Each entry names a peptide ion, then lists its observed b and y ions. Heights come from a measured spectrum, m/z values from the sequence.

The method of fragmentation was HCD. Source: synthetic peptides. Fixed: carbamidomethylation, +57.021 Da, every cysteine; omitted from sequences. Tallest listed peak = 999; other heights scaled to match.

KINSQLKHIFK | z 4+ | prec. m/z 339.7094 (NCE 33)
147.113=999 y1; 204.136=132 y3^2; 242.186=148 b2
272.666=106 y4^2; 294.181=859 y2; 356.229=81 b3
407.265=185 y3; 443.261=155 b4; 544.324=323 y4
672.419=98 y5; 785.503=101 y6

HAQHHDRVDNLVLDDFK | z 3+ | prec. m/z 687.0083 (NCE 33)
147.113=454 y1; 209.103=587 b2; 294.181=999 y2
337.162=131 b3; 409.208=224 y3; 441.708=54 b7^2
474.221=83 b4; 491.242=11 b8^2; 524.235=100 y4
548.755=217 b9^2; 605.777=391 b10^2; 611.280=36 b5
637.319=155 y5; 662.319=608 b11^2; 667.359=50 y11^2
711.853=394 b12^2; 724.873=45 y12^2; 726.307=72 b6
736.388=60 y6; 768.395=94 b13^2; 793.402=125 y13^2
825.908=253 b14^2; 861.932=193 y14^2; 883.422=762 b15^2
925.961=107 y15^2; 956.956=44 b16^2; 961.479=222 y16^2
963.515=89 y8; 981.476=18 b8; 1096.503=19 b9
1177.610=44 y10

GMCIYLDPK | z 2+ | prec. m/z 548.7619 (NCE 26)
147.113=25 y1; 189.069=130 b2; 244.166=999 y2
318.174=4 y5^2; 349.100=473 b3; 359.193=150 y3
454.731=395 y7^2; 462.184=92 b4; 472.277=145 y4
520.251=44 y8^2; 625.247=66 b5; 635.340=722 y5
738.331=45 b6; 748.424=566 y6; 853.358=37 b7
908.455=759 y7

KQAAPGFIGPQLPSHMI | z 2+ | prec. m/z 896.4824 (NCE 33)
132.102=74 y1; 257.161=205 b2; 328.198=266 b3
399.235=532 b4; 400.201=357 y3; 584.286=999 y5
697.368=523 y13^2; 697.370=523 y6; 813.462=198 b8
830.935=173 b16^2; 922.482=330 y8; 979.503=476 y9
1092.587=146 y10; 1208.679=218 b12; 1393.730=720 y13

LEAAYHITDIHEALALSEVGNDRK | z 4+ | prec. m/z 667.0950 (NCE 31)
147.113=228 y1; 243.134=441 b2; 295.156=104 y5^2
303.214=209 y2; 314.171=181 b3; 344.690=327 y6^2
385.208=88 b4; 452.728=200 y8^2; 513.602=179 y14^3
532.284=174 y4; 551.297=390 y15^3; 589.305=999 y5
623.322=115 y17^3; 636.849=132 y12^2; 688.374=407 y6
697.341=125 b12^2; 701.370=255 y13^2; 706.703=165 y19^3
732.859=264 b13^2; 769.900=161 y14^2; 784.736=180 y21^3
789.402=322 b14^2; 808.415=369 y22^3; 817.416=260 y7
824.920=334 b15^2; 851.430=300 y23^3; 881.462=123 b16^2
904.448=305 y8; 934.479=136 y17^2; 1014.489=176 b9
1017.532=142 y9; 1088.569=127 y10

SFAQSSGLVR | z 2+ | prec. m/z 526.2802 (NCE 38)
175.119=256 y1; 235.108=693 b2; 266.166=8 y5^2
274.187=85 y2; 306.145=118 b3; 309.682=3 y6^2
373.711=7 y7^2; 387.271=36 y3; 434.203=7 b4
444.293=154 y4; 521.235=4 b5; 531.325=300 y5
618.357=999 y6; 746.416=481 y7; 817.453=896 y8
964.521=8 y9

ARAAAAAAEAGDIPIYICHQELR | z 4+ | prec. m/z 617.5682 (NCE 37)
175.119=223 y1; 256.651=34 b6^2; 288.203=182 y2
292.169=124 b7^2; 327.688=117 b8^2; 341.685=21 y5^2
370.220=32 b4; 392.209=50 b9^2; 417.246=61 y3
421.701=85 y6^2; 441.257=122 b5; 443.564=29 y10^3
478.243=61 y7^2; 512.294=487 b6; 545.304=144 y4
559.774=265 y8^2; 583.331=999 b7; 616.316=93 y9^2
654.368=674 b8; 664.843=553 y10^2; 682.363=192 y5
721.385=43 y11^2; 783.411=375 b9; 842.394=436 y6
955.478=293 y7; 1026.496=189 b12; 1118.541=410 y8
1120.560=87 y21^2; 1231.625=89 y9; 1328.678=378 y10

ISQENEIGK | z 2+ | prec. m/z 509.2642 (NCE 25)
147.113=33 y1; 201.123=359 b2; 204.134=263 y2
280.656=2 y5^2; 317.218=90 y3; 329.182=19 b3
409.206=371 y7^2; 446.261=33 y4; 452.722=285 y8^2
458.225=40 b4; 560.304=140 y5; 572.267=8 b5
689.346=360 y6; 701.310=52 b6; 814.394=40 b7
817.405=589 y7; 871.416=10 b8; 904.437=999 y8

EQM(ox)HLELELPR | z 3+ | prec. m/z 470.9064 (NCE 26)
136.589=48 y2^2; 175.119=107 y1; 193.132=41 y3^2
257.653=21 y4^2; 258.108=23 b2; 272.172=589 y2
314.195=123 y5^2; 328.147=15 b5^2; 378.716=13 y6^2
385.256=673 y3; 392.668=37 b6^2; 449.210=8 b7^2
503.788=129 y8^2; 513.732=8 b8^2; 514.298=999 y4
542.203=43 b4; 577.305=355 y9^2; 627.382=542 y5
641.335=25 y10^2; 655.287=19 b5; 756.425=185 y6
784.329=45 b6; 869.509=44 y7; 897.413=9 b7
1026.456=6 b8

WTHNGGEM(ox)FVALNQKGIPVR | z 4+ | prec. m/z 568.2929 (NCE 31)
175.119=165 y1; 371.240=339 y3; 391.664=32 b7^2
456.275=151 y8^2; 465.182=164 b8^2; 484.324=29 y4
512.817=203 y9^2; 541.346=494 y5; 548.335=999 y10^2
597.870=547 y11^2; 653.279=43 b6; 669.441=186 y6
671.404=386 y12^2; 782.322=210 b7; 797.499=74 y7
911.542=146 y8; 929.357=115 b8; 1024.626=24 y9
1095.663=77 y10